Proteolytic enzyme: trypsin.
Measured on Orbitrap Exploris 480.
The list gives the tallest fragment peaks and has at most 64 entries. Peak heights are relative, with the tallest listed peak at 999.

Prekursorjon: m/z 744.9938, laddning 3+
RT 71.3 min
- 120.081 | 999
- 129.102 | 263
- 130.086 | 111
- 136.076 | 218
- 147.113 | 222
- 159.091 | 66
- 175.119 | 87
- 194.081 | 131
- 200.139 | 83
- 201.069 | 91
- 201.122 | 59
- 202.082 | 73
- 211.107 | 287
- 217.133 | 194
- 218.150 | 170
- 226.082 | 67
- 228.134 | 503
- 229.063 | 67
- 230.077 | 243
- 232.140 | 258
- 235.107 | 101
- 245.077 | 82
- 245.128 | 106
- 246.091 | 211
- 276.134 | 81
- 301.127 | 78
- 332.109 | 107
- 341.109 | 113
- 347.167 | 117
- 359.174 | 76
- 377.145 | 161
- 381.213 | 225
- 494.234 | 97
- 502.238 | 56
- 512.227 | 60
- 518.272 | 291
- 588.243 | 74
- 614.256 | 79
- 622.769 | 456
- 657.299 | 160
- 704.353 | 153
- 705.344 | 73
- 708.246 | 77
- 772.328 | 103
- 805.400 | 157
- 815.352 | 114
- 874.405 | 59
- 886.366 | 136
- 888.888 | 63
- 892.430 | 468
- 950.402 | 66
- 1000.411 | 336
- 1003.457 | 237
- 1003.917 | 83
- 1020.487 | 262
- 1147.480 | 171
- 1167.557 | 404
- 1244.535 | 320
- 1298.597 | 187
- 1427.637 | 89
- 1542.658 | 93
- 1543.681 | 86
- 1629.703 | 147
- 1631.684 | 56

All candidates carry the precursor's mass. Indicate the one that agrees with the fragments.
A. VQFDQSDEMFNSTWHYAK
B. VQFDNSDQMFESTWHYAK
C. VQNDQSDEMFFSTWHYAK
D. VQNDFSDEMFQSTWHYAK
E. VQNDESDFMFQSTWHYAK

(D)

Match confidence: secure, 99%
Fragment ions:
120.081  imm F
129.102  y1-H2O
130.086  y1-NH3
136.076  imm Y
147.113  y1
159.091  imm W
200.139  a2
201.122  y2-NH3
202.082  int ND-CO
211.107  b2-NH3
218.150  y2
228.134  b2
230.077  int ND
235.107  int FS
245.077  int DE
276.134  int FQ
301.127  int HY
332.109  int SDE
377.145  int NDF
381.213  y3
502.238  y8-NH3^2
512.227  int STWH
518.272  y4
704.353  y5
805.400  y6
815.352  y13^2
888.888  y14^2
892.430  y7
1003.457  y8-NH3
1020.487  y8
1167.557  y9
1298.597  y10
1427.637  y11
1542.658  y12
1629.703  y13